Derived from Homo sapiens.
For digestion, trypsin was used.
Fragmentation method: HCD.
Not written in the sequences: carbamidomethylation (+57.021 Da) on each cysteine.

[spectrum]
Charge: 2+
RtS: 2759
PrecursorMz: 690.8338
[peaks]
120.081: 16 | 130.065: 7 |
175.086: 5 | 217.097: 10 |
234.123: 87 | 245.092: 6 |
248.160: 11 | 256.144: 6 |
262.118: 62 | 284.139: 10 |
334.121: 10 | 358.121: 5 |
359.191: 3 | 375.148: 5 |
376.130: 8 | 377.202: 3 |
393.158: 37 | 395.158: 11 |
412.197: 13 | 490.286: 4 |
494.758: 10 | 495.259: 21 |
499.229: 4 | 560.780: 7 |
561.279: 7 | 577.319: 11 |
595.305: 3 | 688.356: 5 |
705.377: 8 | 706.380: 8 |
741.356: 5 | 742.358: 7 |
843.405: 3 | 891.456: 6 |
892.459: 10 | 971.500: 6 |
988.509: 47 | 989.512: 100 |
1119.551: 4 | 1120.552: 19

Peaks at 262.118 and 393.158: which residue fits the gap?
The residue matching the gap of 131.040 is methionine (M), residue mass 131.040.

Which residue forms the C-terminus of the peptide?
K (lysine).

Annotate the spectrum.
120.081 = immonium F | 234.123 = a2+ | 245.092 = b2-NH3+ | 248.160 = y2+ | 256.144 = int PW-CO | 262.118 = b2+ | 284.139 = int PW | 359.191 = y3-H2O+ | 375.148 = b3-H2O+ | 376.130 = b3-NH3+ | 377.202 = y3+ | 393.158 = b3+ | 412.197 = int PWQ | 490.286 = y4+ | 494.758 = y8++ | 499.229 = int PWQS | 577.319 = y5+ | 688.356 = y6-NH3+ | 705.377 = y6+ | 741.356 = int PWQSLE | 891.456 = y7+ | 988.509 = y8+ | 1119.551 = y9+

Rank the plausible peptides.
NFMPWQSLETK - secure

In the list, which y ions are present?
y2, y3, y4, y5, y6, y7, y8 and y9.